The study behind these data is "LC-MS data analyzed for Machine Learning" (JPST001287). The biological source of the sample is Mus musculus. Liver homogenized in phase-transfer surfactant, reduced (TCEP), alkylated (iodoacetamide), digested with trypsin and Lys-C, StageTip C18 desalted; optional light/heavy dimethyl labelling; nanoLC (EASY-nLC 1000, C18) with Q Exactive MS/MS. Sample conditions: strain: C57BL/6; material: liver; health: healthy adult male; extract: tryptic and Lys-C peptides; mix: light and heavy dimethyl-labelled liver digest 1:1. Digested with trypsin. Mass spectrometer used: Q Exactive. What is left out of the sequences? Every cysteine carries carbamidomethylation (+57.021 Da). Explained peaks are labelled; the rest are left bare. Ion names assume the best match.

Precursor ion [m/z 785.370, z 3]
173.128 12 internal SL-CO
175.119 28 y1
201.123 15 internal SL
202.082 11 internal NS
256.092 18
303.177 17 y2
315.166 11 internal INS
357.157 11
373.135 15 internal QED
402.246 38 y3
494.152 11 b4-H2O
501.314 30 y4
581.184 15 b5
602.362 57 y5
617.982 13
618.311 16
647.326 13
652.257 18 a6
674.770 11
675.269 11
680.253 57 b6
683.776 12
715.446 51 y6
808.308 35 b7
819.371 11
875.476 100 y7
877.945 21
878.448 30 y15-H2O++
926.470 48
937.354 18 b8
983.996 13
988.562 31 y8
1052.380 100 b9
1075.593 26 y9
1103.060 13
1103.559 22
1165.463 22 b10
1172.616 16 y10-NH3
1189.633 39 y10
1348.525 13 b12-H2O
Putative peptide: M(+15.99)GFCS(-18.01)VQEDINSLCLTVVQR
Reliability: 0.75
Precursor neutral mass: 2353.088 Da